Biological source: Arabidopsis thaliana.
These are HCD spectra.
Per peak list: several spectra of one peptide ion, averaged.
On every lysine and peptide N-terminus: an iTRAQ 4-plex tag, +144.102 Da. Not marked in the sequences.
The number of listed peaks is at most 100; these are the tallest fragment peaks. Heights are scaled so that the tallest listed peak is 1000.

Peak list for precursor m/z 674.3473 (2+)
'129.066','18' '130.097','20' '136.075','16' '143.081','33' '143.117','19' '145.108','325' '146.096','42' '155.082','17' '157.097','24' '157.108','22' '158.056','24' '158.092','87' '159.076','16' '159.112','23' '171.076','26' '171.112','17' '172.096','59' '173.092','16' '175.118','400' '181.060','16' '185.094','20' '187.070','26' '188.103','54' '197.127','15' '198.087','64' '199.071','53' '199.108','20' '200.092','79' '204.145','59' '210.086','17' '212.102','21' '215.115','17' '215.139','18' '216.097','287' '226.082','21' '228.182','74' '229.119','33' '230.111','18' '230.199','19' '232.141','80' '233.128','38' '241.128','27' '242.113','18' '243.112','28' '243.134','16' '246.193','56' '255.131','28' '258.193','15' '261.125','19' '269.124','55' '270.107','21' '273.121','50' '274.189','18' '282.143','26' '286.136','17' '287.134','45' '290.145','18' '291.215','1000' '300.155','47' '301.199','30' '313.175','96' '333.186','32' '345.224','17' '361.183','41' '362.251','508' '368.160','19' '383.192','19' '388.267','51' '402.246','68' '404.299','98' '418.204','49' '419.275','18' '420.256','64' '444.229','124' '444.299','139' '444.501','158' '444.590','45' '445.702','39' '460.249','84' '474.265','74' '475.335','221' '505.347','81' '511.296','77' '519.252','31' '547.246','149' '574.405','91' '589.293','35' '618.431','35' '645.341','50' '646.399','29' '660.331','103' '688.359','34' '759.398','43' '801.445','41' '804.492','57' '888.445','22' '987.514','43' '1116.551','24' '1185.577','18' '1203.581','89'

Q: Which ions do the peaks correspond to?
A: [(175.118, "y1"), (290.145, "y2"), (460.249, "y4"), (589.293, "y5"), (688.359, "y6"), (801.445, "y7"), (987.514, "y9"), (1116.551, "y10"), (232.141, "b1"), (361.183, "b2"), (418.204, "b3"), (547.246, "b4"), (660.331, "b5"), (759.398, "b6"), (888.445, "b7"), (157.108, "y1-H2O"), (158.092, "y1-NH3"), (273.121, "y2-NH3"), (204.145, "a1"), (333.186, "a2"), (519.252, "a4"), (282.143, "internal GEL-H2O"), (286.136, "internal AVD"), (300.155, "internal GEL"), (145.108, "tag ion")]

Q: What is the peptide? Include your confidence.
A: SEGELVEAVDR
How sure: 0.99
Next best: none

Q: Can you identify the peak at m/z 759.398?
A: m/z 759.398 is assigned as b6, that is, the first 6 residues (SEGELV), charge 1+.

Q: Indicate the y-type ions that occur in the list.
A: y1, y2, y4, y5, y6, y7, y9 and y10.

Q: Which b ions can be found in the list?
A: b1, b2, b3, b4, b5, b6 and b7.